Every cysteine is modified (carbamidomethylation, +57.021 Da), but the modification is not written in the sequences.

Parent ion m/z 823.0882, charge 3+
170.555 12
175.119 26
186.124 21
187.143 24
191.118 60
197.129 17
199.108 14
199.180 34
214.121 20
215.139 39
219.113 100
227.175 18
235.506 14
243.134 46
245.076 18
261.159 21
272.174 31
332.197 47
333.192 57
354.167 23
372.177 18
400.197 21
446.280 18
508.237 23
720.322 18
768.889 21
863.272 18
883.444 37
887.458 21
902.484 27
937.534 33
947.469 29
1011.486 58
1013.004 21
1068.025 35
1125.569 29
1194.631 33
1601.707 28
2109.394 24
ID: FAILEELDENVKDELFDLWK picked at isotope +1
Confidence: medium, 70%
Measured neutral mass: 2466.243 Da (M+1 peak)
Explained peaks:
170.555 12 ?
175.119 26 ?
186.124 21 ?
187.143 24 ?
191.118 60 a2
197.129 17 ?
199.108 14 ?
199.180 34 ?
214.121 20 ?
215.139 39 ?
219.113 100 b2
227.175 18 ?
235.506 14 ?
243.134 46 ?
245.076 18 ?
261.159 21 ?
272.174 31 ?
332.197 47 b3
333.192 57 y2
354.167 23 internal-LEE-H2O
372.177 18 internal-LEE
400.197 21 ?
446.280 18 y3
508.237 23 ?
720.322 18 ?
768.889 21 ?
863.272 18 ?
883.444 37 ?
887.458 21 ?
902.484 27 ?
937.534 33 ?
947.469 29 ?
1011.486 58 y16²⁺
1013.004 21 ?
1068.025 35 y17²⁺
1125.569 29 ?
1194.631 33 ?
1601.707 28 ?
2109.394 24 ?

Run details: enzyme=trypsin. For these spectra the fragmentation method was HCD.